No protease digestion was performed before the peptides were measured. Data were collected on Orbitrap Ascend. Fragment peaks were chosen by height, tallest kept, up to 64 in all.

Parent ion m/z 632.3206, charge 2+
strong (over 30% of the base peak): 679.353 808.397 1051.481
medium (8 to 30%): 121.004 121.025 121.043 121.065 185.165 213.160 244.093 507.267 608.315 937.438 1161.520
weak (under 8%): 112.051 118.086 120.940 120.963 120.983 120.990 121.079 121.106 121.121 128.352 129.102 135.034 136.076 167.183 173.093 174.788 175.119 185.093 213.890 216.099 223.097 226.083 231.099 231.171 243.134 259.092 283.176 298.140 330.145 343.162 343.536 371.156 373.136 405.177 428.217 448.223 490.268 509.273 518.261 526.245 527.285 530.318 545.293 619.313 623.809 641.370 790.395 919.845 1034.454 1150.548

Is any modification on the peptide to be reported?
No modifications to list.

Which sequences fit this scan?
LVNEEATGQFR
Confidence: high

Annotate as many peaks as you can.
173.093 → internal AT
175.119 → y1
185.165 → a2
213.160 → b2
216.099 → internal NE-CO
226.083 → internal NE-H2O
231.099 → internal EE-CO
244.093 → internal NE
259.092 → internal EE
343.162 → internal VNE
373.136 → internal NEE
507.267 → y4
526.245 → y9²⁺
608.315 → y5
623.809 → p-NH3²⁺
679.353 → y6
808.397 → y7
937.438 → y8
1034.454 → y9-NH3
1051.481 → y9
1150.548 → y10

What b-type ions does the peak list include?
b2.